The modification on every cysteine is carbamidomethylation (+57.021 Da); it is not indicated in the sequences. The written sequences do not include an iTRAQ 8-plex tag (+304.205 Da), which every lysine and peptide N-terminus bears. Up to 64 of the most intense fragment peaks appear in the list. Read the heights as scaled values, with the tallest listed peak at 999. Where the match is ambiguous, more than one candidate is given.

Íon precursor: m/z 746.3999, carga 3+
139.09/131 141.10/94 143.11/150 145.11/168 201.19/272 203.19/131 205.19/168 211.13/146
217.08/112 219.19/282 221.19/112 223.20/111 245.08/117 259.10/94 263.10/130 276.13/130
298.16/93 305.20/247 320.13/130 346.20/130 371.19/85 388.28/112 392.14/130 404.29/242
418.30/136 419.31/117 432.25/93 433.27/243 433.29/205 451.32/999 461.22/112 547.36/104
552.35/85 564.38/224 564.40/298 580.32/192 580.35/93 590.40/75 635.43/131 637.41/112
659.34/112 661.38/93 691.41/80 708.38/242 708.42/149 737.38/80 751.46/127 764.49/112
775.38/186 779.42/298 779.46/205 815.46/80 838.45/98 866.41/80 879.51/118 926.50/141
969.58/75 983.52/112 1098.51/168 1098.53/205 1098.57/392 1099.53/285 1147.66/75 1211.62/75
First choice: QFQAFGDLFDEAIK 99%
Calculated mass: 2236.1989 Da | Precursor error: -9.4 ppm | Explained intensity: 31% | Cleavages seen: 12 of 13 | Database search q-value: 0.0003 | Protein match: Trafficking protein particle complex subunit 11 (TRAPPC11, A0ABI7WZA6) | Measured neutral mass: 2236.178 Da | Stretches of unproven order: F2-Q3
Peak annotations: internal-AFG at 276.13; b1 at 433.27; y1 at 451.32; a2 at 552.35; y2 at 564.40; y3 at 635.43; b3 at 708.38; y4 at 764.49; b4 at 779.42; y5 at 879.51; b5 at 926.50; b6 at 983.52; b7 at 1098.53; b8 at 1211.62

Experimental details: Sample organism: Felis catus. The sample: time: 7 days post-infection. The digesting enzyme was trypsin. For these measurements the instrument was TripleTOF 5600.